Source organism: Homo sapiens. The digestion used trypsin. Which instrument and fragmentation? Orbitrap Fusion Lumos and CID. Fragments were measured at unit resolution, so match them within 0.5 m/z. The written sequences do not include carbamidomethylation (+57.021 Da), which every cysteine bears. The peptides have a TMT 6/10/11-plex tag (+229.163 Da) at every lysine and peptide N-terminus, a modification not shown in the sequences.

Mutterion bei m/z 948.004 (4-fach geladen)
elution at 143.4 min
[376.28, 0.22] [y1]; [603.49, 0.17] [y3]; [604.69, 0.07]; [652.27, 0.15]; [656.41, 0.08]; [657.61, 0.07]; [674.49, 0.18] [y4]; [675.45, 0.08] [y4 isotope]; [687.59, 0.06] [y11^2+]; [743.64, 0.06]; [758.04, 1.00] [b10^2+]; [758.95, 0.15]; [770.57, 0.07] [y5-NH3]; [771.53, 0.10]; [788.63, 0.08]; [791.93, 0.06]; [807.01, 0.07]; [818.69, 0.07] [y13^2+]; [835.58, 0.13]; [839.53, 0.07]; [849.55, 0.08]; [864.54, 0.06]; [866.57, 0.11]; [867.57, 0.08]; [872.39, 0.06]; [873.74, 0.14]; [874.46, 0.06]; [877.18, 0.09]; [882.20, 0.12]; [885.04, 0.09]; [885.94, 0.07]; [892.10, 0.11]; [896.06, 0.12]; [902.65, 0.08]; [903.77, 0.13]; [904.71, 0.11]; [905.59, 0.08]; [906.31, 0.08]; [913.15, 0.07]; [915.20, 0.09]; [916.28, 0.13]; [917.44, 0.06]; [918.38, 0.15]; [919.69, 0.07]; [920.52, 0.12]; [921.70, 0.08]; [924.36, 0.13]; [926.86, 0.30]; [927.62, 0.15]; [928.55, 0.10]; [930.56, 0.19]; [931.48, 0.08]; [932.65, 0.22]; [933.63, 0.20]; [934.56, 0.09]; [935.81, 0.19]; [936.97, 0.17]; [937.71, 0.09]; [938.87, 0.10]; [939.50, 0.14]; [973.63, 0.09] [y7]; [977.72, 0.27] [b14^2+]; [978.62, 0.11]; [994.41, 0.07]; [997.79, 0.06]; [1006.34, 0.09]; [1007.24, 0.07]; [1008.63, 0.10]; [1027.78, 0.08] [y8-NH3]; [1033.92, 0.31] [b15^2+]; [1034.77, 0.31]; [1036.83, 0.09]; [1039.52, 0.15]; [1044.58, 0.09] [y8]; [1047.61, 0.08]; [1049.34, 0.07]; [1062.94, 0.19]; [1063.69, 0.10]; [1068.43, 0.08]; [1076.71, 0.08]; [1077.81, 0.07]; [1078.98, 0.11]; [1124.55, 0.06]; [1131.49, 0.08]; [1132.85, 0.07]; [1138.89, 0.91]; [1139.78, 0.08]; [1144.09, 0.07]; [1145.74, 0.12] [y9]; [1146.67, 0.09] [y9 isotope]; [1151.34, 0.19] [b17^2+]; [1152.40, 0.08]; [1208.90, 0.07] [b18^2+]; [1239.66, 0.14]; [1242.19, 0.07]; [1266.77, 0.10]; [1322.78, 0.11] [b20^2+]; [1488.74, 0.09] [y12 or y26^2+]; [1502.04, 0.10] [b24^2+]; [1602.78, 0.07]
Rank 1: KEPVGDDESVPENVLSFDDLTADALANLK [99%]
Modified residues: only the fixed ones | Molecular formula: C158[13C]12H273N36[15N]3O57 | Intensity explained: 27% | Bond coverage: 13 of 28 | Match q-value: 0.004 | From protein: Serine--tRNA ligase, cytoplasmic (SARS1, P49591) | Precursor neutral mass: 3787.987 Da | Residues the ladder does not order: K1-V10, P11-V14, D19-L20, D23-A24, N27-L28